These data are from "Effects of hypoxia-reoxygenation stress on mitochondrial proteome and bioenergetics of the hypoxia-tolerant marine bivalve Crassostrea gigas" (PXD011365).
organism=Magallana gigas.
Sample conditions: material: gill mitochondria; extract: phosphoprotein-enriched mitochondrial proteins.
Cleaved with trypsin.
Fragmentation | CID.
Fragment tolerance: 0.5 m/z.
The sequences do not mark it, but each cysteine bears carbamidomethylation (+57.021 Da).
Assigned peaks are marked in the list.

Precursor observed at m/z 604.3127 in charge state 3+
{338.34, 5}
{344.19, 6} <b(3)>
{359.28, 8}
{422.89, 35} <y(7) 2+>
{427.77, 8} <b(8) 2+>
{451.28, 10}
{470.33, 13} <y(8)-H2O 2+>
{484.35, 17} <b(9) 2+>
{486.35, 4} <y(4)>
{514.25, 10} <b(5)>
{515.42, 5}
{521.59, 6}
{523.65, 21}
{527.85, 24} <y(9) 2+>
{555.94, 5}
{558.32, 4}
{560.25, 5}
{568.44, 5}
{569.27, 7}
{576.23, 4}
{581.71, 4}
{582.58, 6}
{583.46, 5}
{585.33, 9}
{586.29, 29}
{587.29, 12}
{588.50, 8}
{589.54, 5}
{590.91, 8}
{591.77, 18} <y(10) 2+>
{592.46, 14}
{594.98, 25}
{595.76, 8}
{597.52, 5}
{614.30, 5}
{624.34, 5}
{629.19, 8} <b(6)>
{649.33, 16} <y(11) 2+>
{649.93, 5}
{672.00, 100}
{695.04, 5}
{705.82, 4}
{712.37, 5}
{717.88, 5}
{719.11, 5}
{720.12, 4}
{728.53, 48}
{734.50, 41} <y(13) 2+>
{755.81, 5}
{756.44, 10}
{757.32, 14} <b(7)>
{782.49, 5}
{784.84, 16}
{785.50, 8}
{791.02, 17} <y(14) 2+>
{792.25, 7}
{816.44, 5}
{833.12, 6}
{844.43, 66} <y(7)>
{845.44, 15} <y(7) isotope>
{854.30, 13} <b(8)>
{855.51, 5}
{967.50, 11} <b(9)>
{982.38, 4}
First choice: DDIGLDQPLPNFPELK - 99%
Chemical formula: C82H127N19O27
Calculated monoisotopic mass: 1809.9149 Da
Precursor mass error: +0.8 ppm
Explained intensity: 41%
Backbone bonds with an ion: 8 of 15
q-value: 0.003
Termini: one end was not made by the enzyme